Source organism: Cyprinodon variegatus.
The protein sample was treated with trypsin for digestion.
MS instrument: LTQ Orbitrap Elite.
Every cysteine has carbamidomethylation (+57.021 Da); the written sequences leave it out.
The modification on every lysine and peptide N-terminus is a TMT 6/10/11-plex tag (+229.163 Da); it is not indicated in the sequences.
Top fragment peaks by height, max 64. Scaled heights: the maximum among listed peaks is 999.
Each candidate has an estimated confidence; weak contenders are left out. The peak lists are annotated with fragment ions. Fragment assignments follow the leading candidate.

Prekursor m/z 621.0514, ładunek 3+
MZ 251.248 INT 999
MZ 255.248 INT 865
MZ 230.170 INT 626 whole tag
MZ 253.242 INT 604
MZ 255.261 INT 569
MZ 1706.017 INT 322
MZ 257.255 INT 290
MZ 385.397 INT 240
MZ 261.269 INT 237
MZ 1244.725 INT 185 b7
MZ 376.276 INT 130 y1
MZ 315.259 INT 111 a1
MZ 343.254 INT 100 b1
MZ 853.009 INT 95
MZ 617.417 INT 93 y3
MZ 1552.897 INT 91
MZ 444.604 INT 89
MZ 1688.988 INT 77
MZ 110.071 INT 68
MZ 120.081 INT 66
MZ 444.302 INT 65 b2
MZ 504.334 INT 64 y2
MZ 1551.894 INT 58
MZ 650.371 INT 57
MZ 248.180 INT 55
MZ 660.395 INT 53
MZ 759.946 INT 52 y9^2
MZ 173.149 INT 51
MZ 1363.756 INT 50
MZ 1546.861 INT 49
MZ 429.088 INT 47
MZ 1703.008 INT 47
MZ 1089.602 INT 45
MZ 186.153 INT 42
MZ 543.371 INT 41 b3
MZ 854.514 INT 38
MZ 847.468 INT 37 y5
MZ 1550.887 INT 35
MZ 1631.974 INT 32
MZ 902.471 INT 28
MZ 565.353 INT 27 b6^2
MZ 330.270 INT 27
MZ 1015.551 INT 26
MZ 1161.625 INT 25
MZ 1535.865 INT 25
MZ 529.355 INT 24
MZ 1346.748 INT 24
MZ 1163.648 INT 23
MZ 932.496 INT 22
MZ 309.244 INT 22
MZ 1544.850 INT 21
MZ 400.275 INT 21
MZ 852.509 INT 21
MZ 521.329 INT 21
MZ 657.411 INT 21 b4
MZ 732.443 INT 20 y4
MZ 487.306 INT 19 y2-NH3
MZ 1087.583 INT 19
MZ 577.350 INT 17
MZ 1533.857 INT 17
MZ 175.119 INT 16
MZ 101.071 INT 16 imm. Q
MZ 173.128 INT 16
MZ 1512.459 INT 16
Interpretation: ITVNKDDIQK [90%]
Chemical formula: C74[13C]12H148N17[15N]3O24
Monoisotopic mass: 1860.1289 Da
Backbone bonds with an ion: 9 of 9
Residues the ladder does not order: none